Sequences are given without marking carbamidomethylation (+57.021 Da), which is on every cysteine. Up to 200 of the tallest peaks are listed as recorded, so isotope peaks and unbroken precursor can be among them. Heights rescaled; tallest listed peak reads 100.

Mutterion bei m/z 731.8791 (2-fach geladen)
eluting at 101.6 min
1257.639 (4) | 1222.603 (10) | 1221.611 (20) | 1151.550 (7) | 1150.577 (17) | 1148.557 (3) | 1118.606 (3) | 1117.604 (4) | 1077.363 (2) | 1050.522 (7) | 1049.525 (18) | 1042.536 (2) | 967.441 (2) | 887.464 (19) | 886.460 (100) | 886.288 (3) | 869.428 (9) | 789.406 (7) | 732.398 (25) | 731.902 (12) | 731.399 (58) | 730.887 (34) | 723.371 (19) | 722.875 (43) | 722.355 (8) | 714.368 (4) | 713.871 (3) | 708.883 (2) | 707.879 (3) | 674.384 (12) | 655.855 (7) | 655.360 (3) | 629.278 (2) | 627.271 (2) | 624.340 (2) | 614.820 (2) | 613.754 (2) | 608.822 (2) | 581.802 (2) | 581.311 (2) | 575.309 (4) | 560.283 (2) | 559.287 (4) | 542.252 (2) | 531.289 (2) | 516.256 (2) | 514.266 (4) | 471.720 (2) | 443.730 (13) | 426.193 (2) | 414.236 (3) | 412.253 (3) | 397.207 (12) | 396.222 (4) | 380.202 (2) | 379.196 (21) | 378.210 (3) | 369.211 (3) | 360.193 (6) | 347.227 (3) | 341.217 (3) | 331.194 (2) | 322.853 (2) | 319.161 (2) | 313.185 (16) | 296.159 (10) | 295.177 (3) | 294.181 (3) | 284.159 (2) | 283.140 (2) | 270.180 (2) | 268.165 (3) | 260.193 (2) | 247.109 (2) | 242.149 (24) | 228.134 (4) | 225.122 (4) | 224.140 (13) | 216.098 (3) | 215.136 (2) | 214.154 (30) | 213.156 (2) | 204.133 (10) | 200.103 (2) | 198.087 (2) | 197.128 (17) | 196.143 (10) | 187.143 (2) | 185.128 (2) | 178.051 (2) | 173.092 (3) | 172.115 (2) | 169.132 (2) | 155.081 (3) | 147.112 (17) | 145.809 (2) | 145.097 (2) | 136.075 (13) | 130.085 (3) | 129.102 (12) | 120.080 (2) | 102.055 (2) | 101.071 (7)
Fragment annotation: y8 (886.460), parent-H2O 2+ (722.875), a2 (214.154), b2 (242.149), y11 (1221.611), parent-H2O 2+ isotope (723.371), y8 isotope (887.464), y9 (1049.525), y1 (147.112), y10 (1150.577), b3 (313.185), imm Y (136.075), y8 2+ (443.730), b2-H2O (224.140), y1-H2O (129.102), y6 (674.384), b4-NH3 (397.207), b3-NH3 (296.159), y8-NH3 (869.428), a1 (101.071), y9 isotope (1050.522), y7 (789.406), b4-H2O (396.222), y5 (575.309), b5-H2O (559.287), b2-NH3 (225.122), internal-AT-H2O (155.081), b3-H2O (295.177), y3 (347.227), y1-NH3 (130.085), internal-AT (173.092), b4 (414.236), y2 (260.193), internal-PDVNNS (627.271), y9-H2O 2+ (516.256), internal-AT-CO (145.097), internal-LA (185.128)
Best candidate: QLATYPDVNNSIK
How sure: 0.99
Mods: none
Formula: C64H103N17O22
Precursor error: -1.9 ppm
Intensity explained: 57%
Backbone bonds with an ion: 10 of 12
Protein match: Vacuolar protein sorting-associated protein 26A (VPS26A, O75436)
Observed mass: 1461.744 Da
Order not fixed by the main ion series: Q1-L2

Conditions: In terms of species, the sample is from Homo sapiens. Conditions of this sample: material: colorectal tissue, microdissected cells (FFPE); clinical group: normal mucosa. The peptide ions were fragmented by HCD.